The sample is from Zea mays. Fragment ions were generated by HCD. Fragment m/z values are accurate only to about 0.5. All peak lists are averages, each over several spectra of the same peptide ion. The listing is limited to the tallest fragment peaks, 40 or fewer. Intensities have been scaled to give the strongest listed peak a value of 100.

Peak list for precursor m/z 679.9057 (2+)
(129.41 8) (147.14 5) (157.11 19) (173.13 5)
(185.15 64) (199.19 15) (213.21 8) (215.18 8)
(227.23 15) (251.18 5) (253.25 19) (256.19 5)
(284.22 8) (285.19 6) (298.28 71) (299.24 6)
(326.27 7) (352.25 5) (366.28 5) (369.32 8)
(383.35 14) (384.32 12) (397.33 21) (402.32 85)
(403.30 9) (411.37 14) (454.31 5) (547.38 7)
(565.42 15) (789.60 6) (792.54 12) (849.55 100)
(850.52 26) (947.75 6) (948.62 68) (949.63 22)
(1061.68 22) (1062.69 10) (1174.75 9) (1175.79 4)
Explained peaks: 147.14 y1 +K | 402.32 y4 +PGT | 565.42 y5 +Y | 792.54 y7 +IN | 849.55 y8 +G | 948.62 y9 +V | 1061.68 y10 +L | 1174.75 y11 +L | 185.15 b2 +IA | 298.28 b3 +L | 411.37 b4 +L | 547.38 y5-18 | 157.11 a2 | 383.35 a4 | 403.30 y4 13C | 850.52 y8 13C | 949.63 y9 13C | 1062.69 y10 13C | 1175.79 y11 13C
Putative peptide: IALLVGINYPGTK [0.99]
PTMs: none
Bonds covered: 8 of 12
Stretches of unproven order: I1-A2, I7-N8, P10-T12